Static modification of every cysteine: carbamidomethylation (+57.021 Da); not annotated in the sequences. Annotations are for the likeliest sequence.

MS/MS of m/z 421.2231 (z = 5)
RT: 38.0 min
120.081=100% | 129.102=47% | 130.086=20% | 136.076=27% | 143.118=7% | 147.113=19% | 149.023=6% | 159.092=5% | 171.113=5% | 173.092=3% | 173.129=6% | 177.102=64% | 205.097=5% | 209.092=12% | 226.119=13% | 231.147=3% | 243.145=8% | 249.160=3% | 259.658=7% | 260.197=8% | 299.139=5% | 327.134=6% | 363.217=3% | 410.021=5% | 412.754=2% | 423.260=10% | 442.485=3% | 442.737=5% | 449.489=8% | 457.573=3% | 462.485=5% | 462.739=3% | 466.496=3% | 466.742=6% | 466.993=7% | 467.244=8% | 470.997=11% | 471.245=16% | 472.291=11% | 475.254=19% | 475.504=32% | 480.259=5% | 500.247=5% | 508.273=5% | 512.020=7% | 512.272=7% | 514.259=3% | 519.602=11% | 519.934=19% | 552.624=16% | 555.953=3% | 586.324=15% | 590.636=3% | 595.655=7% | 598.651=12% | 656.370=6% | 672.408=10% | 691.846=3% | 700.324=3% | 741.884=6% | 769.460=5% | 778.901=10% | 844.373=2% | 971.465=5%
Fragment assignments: imm. F (120.081); y1-18 (129.102); y1-17 (130.086); imm. Y (136.076); y1 (147.113); imm. W (159.092); a2 (177.102); b2 (205.097); NK internal (243.145); y2 (260.197); YY-28 internal (299.139); YY internal (327.134); y3 (423.260); y10(3+) (457.573); QNEK internal (500.247); y11(3+) (519.602); y11(3+) 13C (519.934); y12(3+) (552.624); y4 (586.324); y11(2+) (778.901)
Call: GFNKVWREQNEKYYLK, almost certain, 99%
Elemental formula: C98H144N26O26
Calculated monoisotopic mass: 2101.0745 Da
Matched intensity: 57%
Bond coverage: 8 of 15
Protein match: Paired amphipathic helix protein Sin3a (SIN3A, Q96ST3)
Residues whose order the peaks leave open: G1-F2, N3-K4, R7-K12

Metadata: The sample is from Homo sapiens. enzyme=trypsin. The fragmentation method was HCD.